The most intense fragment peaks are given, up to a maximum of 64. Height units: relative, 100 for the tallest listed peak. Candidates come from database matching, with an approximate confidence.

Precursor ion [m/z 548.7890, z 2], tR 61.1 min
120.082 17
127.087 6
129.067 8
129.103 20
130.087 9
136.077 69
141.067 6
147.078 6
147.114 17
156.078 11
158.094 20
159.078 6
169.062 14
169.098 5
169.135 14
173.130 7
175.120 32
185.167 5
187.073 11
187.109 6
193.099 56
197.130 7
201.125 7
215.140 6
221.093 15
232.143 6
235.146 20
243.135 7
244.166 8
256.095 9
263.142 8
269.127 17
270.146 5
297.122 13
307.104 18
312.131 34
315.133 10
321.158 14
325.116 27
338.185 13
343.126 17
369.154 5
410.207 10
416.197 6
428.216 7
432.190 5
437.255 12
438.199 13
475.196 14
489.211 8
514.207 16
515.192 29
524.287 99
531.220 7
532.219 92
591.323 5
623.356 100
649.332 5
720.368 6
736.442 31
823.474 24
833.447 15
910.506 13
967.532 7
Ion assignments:
ion	m/z
imm. Y	136.077
y(1)-NH3+	158.094
a(2)+	159.078
b(2)-H2O+	169.062
internal VS-H2O	169.098
internal SL-CO	173.130
y(1)+	175.120
b(2)+	187.073
internal VS	187.109
internal SL	201.125
internal VY-CO	235.146
b(3)-H2O+	256.095
internal VY	263.142
y(2)-NH3+	321.158
y(2)+	338.185
b(4)-H2O+	343.126
y(3)+	437.255
y(4)+	524.287
y(5)+	623.356
y(6)+	736.442
y(7)+	823.474
y(8)+	910.506
y(9)+	967.532
Interpretation: EGSSLVSVYR
Probability: 0.99
Calculated mass: 1095.5560 Da | Error: +6.8 ppm | Matched intensity: 48% | Cleavages seen: 9 of 9 | Neutral mass: 1095.563 Da | Residues whose order the peaks leave open: none

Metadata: Species sampled: Bombyx mori. Conditions of this sample: material: whole animal; time: egg, freshly laid (white); stage: egg. The sample was digested using trypsin. Instrument and fragmentation method: Orbitrap Exploris 480, HCD.